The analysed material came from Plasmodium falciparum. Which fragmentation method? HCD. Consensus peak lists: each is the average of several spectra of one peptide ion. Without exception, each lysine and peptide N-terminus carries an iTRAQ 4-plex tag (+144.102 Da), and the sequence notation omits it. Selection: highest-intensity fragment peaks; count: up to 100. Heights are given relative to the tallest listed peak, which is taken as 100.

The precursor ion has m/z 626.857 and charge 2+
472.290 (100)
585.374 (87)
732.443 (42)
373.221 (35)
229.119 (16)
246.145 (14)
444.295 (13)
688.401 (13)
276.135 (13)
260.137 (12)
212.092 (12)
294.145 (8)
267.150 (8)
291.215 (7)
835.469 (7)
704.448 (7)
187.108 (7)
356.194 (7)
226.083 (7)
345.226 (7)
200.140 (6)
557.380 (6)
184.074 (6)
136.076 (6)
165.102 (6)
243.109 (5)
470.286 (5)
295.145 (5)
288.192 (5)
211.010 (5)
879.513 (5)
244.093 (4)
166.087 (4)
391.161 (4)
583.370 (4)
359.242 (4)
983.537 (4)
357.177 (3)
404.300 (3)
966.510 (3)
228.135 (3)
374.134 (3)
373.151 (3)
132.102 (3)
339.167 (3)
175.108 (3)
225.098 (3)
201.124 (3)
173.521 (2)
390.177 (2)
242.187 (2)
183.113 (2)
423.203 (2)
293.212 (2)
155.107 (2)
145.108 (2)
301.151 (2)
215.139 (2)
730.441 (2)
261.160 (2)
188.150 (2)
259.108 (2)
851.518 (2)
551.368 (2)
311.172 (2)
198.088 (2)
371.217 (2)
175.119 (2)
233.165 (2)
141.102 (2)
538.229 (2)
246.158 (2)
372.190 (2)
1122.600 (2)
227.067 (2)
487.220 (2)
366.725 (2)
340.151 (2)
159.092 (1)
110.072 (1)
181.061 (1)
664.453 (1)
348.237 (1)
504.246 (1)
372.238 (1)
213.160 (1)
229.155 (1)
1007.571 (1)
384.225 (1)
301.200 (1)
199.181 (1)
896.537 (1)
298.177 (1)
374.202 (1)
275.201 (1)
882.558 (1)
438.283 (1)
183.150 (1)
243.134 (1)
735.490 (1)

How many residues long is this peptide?
9 residues in total.

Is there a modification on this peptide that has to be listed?
No.

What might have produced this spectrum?
DIVIFFQNI (confident, 99%)

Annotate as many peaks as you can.
132.102 (y1); 145.108 (intact tag); 213.160 (internal IV); 228.135 (y2-H2O); 229.119 (y2-NH3); 233.165 (internal IF-CO); 243.109 (internal QN); 246.145 (y2); 260.137 (b1); 261.160 (internal IF); 267.150 (internal FF-CO); 276.135 (internal FQ); 295.145 (internal FF); 345.226 (a2); 356.194 (y3-H2O); 357.177 (y3-NH3); 373.221 (b2); 374.202 (y3); 390.177 (internal FQN); 423.203 (internal FFQ); 444.295 (a3); 472.290 (b3); 504.246 (y4-NH3); 557.380 (a4); 585.374 (b4); 704.448 (a5); 732.443 (b5); 851.518 (a6); 879.513 (b6); 1007.571 (b7)

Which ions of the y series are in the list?
y1, y2 and y3.

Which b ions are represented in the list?
b1, b2, b3, b4, b5, b6 and b7.

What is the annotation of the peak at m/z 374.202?
The ion y3 gives the peak at m/z 374.202; it corresponds to the last 3 residues (QNI), charge 1+.